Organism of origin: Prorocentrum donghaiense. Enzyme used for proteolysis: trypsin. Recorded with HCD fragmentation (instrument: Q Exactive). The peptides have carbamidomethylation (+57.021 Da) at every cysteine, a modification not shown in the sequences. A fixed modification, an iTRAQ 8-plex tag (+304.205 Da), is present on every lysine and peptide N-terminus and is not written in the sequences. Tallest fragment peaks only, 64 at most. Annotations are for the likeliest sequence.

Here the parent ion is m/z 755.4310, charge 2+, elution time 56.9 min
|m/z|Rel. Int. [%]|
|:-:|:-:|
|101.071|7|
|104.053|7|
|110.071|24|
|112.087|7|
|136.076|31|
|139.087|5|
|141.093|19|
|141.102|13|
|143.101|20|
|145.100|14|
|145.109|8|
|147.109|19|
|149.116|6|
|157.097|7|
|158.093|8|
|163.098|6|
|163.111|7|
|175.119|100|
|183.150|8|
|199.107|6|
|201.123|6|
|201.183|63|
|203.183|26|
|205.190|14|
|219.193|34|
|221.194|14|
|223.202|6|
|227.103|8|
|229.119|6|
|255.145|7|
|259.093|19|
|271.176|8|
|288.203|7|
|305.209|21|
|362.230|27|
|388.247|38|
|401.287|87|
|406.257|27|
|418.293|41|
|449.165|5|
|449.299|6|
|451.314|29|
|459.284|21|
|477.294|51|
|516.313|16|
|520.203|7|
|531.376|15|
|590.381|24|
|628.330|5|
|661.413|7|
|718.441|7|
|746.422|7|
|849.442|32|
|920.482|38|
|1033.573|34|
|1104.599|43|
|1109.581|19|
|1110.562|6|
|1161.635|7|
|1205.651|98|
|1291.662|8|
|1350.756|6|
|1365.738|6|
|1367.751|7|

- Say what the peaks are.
  immonium R-NH3: 112.087
y1-NH3: 158.093
y1: 175.119
internal DL-CO: 201.123
internal DL: 229.119
y2-NH3: 271.176
y2: 288.203
y3: 401.287
b1: 406.257
internal GFED: 449.165
a2: 449.299
b2-H2O: 459.284
b2: 477.294
y4: 516.313
b3: 590.381
y5-NH3: 628.330
b4: 661.413
b5: 718.441
precursor-H2O++: 746.422
y7: 849.442
y8: 920.482
y9: 1033.573
y10: 1104.599
b8: 1109.581

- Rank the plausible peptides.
  1) TAIAGFEDLLR (firm)

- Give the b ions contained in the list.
  b1, b2, b3, b4, b5 and b8.

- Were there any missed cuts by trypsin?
  Zero.

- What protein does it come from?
  Vacuolar protein sorting-associated protein 52 homolog (PCOR1329_LOCUS3680, A0ABN9PK06, Prorocentrum cordatum), residues 46 to 56.